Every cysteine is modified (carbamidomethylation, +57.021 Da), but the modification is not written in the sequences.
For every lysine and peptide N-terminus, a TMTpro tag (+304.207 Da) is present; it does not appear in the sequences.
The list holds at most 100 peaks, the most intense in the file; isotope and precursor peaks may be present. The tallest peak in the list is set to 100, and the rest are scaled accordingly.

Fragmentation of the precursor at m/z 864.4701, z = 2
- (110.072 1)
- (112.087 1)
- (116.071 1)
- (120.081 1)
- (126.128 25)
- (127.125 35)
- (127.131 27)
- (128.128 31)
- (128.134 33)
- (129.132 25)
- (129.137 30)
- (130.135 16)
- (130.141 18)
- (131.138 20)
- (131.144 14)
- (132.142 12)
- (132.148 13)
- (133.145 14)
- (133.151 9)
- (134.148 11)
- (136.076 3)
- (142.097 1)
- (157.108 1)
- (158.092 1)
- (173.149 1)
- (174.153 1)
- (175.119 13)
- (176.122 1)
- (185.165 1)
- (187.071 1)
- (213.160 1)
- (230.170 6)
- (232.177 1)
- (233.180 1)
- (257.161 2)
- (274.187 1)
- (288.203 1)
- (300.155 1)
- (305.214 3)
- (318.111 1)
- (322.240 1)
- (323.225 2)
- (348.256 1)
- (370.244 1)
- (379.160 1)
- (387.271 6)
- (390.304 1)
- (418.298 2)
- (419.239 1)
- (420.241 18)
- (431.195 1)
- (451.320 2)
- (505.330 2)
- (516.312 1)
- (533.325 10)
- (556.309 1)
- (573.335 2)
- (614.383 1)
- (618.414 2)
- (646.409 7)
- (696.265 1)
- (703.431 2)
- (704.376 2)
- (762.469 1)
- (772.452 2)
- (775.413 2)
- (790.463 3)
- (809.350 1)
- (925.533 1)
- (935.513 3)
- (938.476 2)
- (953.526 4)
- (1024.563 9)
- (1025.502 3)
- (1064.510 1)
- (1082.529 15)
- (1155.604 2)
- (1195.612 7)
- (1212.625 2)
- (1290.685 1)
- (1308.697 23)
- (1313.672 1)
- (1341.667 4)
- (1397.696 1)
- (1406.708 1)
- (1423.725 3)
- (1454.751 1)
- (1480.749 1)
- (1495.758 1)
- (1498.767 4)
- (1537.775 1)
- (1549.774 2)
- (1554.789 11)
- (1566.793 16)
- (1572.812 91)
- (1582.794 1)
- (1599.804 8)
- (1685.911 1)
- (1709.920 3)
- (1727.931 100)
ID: DLIGSYAMGELVR [0.99]
PTMs: only the fixed ones
Formula: C70[13C]7H127N17[15N]2O23S
Explained intensity: 78%
Bond coverage: 12 of 12
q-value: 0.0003
From protein: Armadillo repeat protein deleted in velo-cardio-facial syndrome isoform X1 (ARVCF, A0A9F5MR08)
Location: 767-779
Taxon: Python bivittatus
Measured neutral mass: 1726.926 Da
Order not fixed by the main ion series: none
Peak labels: 1727.93: precursor+; 127.13: reporter ion; 128.13: reporter ion; 128.13: reporter ion; 129.14: reporter ion; 127.13: reporter ion; 126.13: reporter ion; 129.13: reporter ion; 1308.70: y12+; 131.14: reporter ion; 130.14: reporter ion; 420.24: b1+; 130.14: reporter ion; 1082.53: y10+; 131.14: reporter ion; 133.15: reporter ion; 132.15: reporter ion; 175.12: y1+; 132.14: reporter ion; 134.15: reporter ion; 533.33: b2+; 133.15: reporter ion; 1024.56: b7+; 1195.61: y11+; 646.41: b3+; 387.27: y3+; 953.53: b6+; 1341.67: b10+; 136.08: immonium Y; 935.51: b6-H2O+; 790.46: b5+; 305.21: tag ion; 1025.50: y9+; 938.48: y8+; 1155.60: b8+; 775.41: y7+; 703.43: b4+; 257.16: y2-NH3+; 573.34: y5+; 1212.63: b9+; 618.41: a3+; 772.45: b5-H2O+; 505.33: a2+; 704.38: y6+; 158.09: y1-NH3+; 1454.75: b11+; 274.19: y2+; 370.24: y3-NH3+; 318.11: int MGE; 300.16: int GEL; 1064.51: y10-H2O+; 925.53: a6+; 112.09: immonium R-NH3; 762.47: a5+; 157.11: y1-H2O+; 556.31: y5-NH3+; 1313.67: a10+; 379.16: int GSYA; 516.31: y4+; 1290.69: y12-H2O+; 431.20: int MGEL; 176.12: y1+ isotope

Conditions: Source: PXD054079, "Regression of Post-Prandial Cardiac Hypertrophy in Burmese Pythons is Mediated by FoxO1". Origin (species): Python bivittatus. Sample conditions: material: heart ventricle tissue; mixed: pooled feeding timepoints (TMT multiplex). Protein cleavage by trypsin. MS instrument: Q Exactive HF-X. Fragment m/z values are singly charged equivalents where a charge could be assigned, and as recorded otherwise.